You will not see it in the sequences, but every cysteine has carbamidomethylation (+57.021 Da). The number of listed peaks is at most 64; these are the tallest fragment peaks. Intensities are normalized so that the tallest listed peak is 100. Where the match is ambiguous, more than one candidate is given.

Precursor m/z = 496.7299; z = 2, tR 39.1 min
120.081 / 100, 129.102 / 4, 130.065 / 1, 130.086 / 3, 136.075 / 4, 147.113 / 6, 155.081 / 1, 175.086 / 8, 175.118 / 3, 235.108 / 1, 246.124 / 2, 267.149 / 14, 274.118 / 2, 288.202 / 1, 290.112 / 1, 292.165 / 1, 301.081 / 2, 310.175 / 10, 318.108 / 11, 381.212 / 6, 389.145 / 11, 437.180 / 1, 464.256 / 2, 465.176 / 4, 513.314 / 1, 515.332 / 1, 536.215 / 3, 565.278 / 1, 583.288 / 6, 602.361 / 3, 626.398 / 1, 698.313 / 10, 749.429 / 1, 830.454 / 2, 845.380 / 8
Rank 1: FFDW[Oxidation]AYK
Estimated confidence: highly likely, 90%
Modified residues: oxidation on W4
Formula: C51H61N9O12
Calculated monoisotopic mass: 991.4440 Da
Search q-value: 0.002
Order not fixed by the main ion series: none
Peaks accounted for: F immonium at 120.081 | y1-H2O at 129.102 | y1-NH3 at 130.086 | Y immonium at 136.075 | y1 at 147.113 | internal-AY at 235.108 | internal-W[Oxidation]A-CO at 246.124 | a2 at 267.149 | internal-W[Oxidation]A at 274.118 | internal-DW[Oxidation]-CO at 290.112 | y2-H2O at 292.165 | y2 at 310.175 | internal-DW[Oxidation] at 318.108 | y3 at 381.212 | internal-DW[Oxidation]A at 389.145 | internal-W[Oxidation]AY at 437.180 | internal-FDW[Oxidation] at 465.176 | internal-FDW[Oxidation]A at 536.215 | y4-H2O at 565.278 | y4 at 583.288 | y5 at 698.313 | y6 at 845.380

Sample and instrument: The digesting enzyme was trypsin. Setup: Q Exactive, HCD.